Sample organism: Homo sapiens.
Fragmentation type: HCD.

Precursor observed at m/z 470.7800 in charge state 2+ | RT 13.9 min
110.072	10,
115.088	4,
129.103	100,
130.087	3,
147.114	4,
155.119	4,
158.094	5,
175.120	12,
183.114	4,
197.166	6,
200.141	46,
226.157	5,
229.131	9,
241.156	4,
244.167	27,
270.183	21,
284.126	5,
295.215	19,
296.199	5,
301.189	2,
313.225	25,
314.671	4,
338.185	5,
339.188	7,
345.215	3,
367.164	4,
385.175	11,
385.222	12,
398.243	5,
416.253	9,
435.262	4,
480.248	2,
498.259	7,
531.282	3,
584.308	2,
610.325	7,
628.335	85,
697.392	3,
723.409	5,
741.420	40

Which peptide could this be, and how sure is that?
AKLPDATPK [99%]

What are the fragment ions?
129.103: y1-H2O+; 628.335: y6+; 200.141: b2+; 741.420: y7+; 244.167: y2+; 313.225: b3+; 295.215: b3-H2O+; 385.175: PDAT internal; 416.253: y4+; 610.325: y6-H2O+; 398.243: y4-H2O+; 296.199: b3-NH3+; 284.126: PDA internal; 226.157: y2-H2O+; 723.409: y7-H2O+; 183.114: b2-NH3+; 147.114: y1+; 435.262: y8++; 314.671: y6++; 345.215: y3+; 531.282: y5+; 697.392: b7+; 130.087: y1-NH3+